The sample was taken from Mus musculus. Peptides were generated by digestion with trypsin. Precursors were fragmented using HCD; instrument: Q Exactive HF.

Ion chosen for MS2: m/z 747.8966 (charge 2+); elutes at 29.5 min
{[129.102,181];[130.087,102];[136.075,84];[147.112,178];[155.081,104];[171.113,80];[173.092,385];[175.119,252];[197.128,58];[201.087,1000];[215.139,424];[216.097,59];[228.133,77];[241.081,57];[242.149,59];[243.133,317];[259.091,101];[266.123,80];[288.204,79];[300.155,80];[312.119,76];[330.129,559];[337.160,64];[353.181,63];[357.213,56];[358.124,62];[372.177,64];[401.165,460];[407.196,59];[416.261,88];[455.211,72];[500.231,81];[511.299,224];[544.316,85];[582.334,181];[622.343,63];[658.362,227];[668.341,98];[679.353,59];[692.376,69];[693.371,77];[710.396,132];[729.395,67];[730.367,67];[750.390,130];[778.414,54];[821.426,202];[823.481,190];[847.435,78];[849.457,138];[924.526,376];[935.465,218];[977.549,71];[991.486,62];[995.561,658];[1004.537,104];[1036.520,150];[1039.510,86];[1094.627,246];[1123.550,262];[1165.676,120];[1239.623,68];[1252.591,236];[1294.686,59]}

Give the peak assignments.
| m/z | ion |
|---|---|
| 147.112 | y1 |
| 511.299 | y4 |
| 582.334 | y5 |
| 710.396 | y6 |
| 823.481 | y7 |
| 924.526 | y8 |
| 995.561 | y9 |
| 1094.627 | y10 |
| 1165.676 | y11 |
| 201.087 | b2 |
| 330.129 | b3 |
| 401.165 | b4 |
| 500.231 | b5 |
| 129.102 | y1-H2O |
| 130.087 | y1-NH3 |
| 357.213 | y3-NH3 |
| 693.371 | y6-NH3 |
| 977.549 | y9-H2O |
| 312.119 | b3-H2O |
| 173.092 | a2 |
| 171.113 | int. AV |
| 197.128 | int. TL-H2O |
| 215.139 | int. TL |
| 228.133 | int. QV |
| 241.081 | int. EE-H2O |
| 242.149 | int. LQ |
| 259.091 | int. EE |
| 266.123 | int. HQ |
| 300.155 | int. EAV |
| 337.160 | int. QAH |

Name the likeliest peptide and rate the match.
  AEEAVATLQAHQVK - very strong, 99%
Looks chimeric with: LEESTNYNQQLR (2+, m/z 747.86): y1 175.119, b2 243.133, y2 288.204, b3 372.177, y3 416.261, y4 544.316, y5 658.362, y6 821.426, y7 935.465, y8 1036.520, y9 1123.550, y10 1252.591